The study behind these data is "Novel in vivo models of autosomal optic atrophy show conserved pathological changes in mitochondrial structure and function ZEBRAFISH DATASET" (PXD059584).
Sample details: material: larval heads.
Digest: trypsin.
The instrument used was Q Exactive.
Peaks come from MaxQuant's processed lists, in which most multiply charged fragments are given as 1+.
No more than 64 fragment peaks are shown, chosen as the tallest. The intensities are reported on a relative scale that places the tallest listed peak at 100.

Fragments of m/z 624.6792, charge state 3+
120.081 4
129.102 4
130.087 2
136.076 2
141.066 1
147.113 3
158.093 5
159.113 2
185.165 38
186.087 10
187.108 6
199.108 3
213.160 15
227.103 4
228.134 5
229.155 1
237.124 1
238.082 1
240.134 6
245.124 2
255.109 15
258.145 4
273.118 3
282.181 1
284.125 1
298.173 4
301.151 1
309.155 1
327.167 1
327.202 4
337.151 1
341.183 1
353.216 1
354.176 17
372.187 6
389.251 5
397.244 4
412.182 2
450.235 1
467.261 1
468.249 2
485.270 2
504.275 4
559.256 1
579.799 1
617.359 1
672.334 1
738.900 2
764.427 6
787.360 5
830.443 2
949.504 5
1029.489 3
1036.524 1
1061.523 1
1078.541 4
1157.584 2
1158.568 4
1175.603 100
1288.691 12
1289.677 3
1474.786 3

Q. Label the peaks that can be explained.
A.
  120.081 imm(F)
  129.102 y1-H2O
  130.087 y1-NH3
  147.113 y1
  158.093 NA-CO internal
  159.113 SV-CO internal
  185.165 a2
  186.087 NA internal
  187.108 SV internal
  199.108 PE-CO internal
  213.160 b2
  227.103 PE internal
  228.134 LN internal
  240.134 ASV-H2O internal
  255.109 NAS-H2O internal
  258.145 ASV internal
  273.118 NAS internal
  284.125 PEG internal
  327.202 b3
  372.187 NASV internal
  389.251 y3
  397.244 SVIP internal
  412.182 PEGQ internal
  467.261 b5-H2O
  468.249 b5-NH3
  485.270 b5
  504.275 y4
  579.799 y10-NH3^2
  617.359 y5
  672.334 PEGQFI internal
  764.427 y6
  830.443 y15^2
  949.504 y8
  1061.523 y9-NH3
  1078.541 y9
  1157.584 y10-H2O
  1158.568 y10-NH3
  1175.603 y10
  1288.691 y11
  1474.786 y13

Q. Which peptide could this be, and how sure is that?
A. VLNASVIPEGQFIDNKK, 99%

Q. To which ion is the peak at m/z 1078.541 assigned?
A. mz=1078.541; ion=y9; description=the last 9 residues (EGQFIDNKK), charge 1+

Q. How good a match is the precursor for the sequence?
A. +0.3 ppm, based on a calculated m/z of 624.6790.